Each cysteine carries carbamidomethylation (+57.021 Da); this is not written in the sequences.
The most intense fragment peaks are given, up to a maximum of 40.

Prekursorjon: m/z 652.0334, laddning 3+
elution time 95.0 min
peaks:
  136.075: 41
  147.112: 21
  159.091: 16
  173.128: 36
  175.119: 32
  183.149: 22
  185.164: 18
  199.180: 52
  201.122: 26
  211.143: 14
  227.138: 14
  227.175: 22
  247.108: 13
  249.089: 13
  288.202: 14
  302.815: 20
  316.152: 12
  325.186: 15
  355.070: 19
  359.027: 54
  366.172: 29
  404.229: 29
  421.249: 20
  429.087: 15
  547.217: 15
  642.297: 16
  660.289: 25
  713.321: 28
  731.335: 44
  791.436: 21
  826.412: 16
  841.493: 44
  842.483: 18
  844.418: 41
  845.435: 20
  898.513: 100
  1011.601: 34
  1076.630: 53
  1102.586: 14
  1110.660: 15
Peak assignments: [(147.112, "y1 +K"), (404.229, "y3 +WA"), (841.493, "y7"), (421.249, "y7^2"), (898.513, "y8 +G"), (1011.601, "y9 +L"), (1110.660, "y10 +V"), (249.089, "b2 +M(+15.99)T"), (547.217, "b5 +PSN"), (731.335, "b7 +IA"), (844.418, "b8 +I"), (201.122, "y2-NH3"), (642.297, "b6-H2O"), (713.321, "b7-H2O"), (826.412, "b8-H2O"), (199.180, "int. LL-CO"), (227.175, "int. LL"), (325.186, "int. PNL"), (159.091, "immonium W")]
Ranking:
1) M(+15.99)TPSNIAIVLGPNLLWAK	99%
Modified residues: oxidation on M1
Elemental formula: C90H148N22O24S
Monoisotopic mass: 1953.0758 Da
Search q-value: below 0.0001
Protein: Rho GTPase-activating protein 17 (Arhgap17, Q3UIA2)
Residues: 394-411
Protein's organism: Mus musculus
Residues whose order the peaks leave open: M1-T2, P3-N5, I6-A7, P12-L15, W16-A17

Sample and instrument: The biological source of the sample is Mus musculus. The sample: strain: C57BL/6; material: jejunum enterocytes. Digestion of the proteins employed trypsin. Fragmentation | HCD.